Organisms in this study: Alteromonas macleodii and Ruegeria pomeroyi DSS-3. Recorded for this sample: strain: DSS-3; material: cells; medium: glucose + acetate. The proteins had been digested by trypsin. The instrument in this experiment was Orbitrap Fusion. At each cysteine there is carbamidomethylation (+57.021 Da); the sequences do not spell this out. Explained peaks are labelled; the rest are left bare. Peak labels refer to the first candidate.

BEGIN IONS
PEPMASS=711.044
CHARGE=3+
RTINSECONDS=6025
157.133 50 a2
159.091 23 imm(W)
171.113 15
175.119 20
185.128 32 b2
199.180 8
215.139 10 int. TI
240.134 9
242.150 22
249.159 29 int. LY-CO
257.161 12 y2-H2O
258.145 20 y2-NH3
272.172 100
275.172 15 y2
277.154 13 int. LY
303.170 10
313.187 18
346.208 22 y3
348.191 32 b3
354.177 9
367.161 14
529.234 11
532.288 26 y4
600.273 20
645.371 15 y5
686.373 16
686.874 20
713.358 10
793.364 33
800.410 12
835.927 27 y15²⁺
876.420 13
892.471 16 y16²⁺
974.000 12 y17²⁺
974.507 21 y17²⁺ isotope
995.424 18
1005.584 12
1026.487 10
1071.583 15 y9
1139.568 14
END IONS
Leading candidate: ALYLAGERADPDTIIWAQK
Confidence: very likely, 90%
Could also be: none
Calculated monoisotopic mass: 2130.1110 Da
Explained intensity: 48%
From protein: Propionate--CoA ligase (prpE, Q5LPB4)
Location: 360-378
Precursor neutral mass: 2130.110 Da
Another precursor seems to contribute: AGIAISDPFCVDR (2+, m/z 710.85): y1 175.12, b3 242.15, b4 313.19, y6 793.36, y8 995.42